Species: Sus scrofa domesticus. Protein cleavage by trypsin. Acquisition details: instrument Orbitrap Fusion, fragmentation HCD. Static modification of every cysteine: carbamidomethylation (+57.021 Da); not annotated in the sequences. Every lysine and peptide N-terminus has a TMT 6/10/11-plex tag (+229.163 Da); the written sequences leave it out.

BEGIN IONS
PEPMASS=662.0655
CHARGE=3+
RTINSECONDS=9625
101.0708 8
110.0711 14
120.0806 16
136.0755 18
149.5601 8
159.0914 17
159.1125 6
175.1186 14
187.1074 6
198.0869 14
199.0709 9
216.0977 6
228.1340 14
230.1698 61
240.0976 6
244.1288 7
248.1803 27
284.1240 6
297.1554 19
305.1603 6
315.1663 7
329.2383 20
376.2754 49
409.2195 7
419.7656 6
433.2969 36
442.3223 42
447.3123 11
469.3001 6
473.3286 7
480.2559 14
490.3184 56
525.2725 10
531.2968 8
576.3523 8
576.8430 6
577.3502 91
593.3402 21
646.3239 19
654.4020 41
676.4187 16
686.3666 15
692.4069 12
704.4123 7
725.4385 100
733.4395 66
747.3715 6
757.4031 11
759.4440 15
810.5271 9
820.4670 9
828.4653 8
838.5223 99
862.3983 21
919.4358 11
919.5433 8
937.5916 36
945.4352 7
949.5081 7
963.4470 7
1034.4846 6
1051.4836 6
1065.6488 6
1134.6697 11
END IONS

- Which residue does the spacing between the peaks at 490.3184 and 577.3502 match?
  A residue mass of 87.0320, that of serine (S), matches the observed gap of 87.0318.

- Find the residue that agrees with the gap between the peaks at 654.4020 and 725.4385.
  The match is alanine (A): gap 71.0365, residue mass 71.0371.

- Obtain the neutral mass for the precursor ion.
  It comes to 1983.175 Da, via (m/z − 1.00728) × 3.

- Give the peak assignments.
  376.2754 (y1) | 433.2969 (y2) | 490.3184 (y3) | 577.3502 (y4) | 676.4187 (y5) | 733.4395 (y6) | 919.5433 (y8) | 329.2383 (b1) | 442.3223 (b2) | 654.4020 (b4) | 725.4385 (b5) | 838.5223 (b6) | 937.5916 (b7) | 1065.6488 (b8) | 1134.6697 (b9-H2O) | 810.5271 (a6) | 159.1125 (internal SV-CO) | 187.1074 (internal SV) | 198.0869 (internal QS-H2O) | 216.0977 (internal QS) | 228.1340 (internal VQ) | 244.1288 (internal SVG) | 284.1240 (internal PN(+0.98)A) | 297.1554 (internal VQS-H2O) | 315.1663 (internal VQS) | 101.0708 (Q immonium) | 230.1698 (tag ion)

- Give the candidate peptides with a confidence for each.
  VLPN(+0.98)AIVQSVGVSGGK (0.98)

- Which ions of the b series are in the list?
  b1, b2, b4, b5, b6, b7 and b8.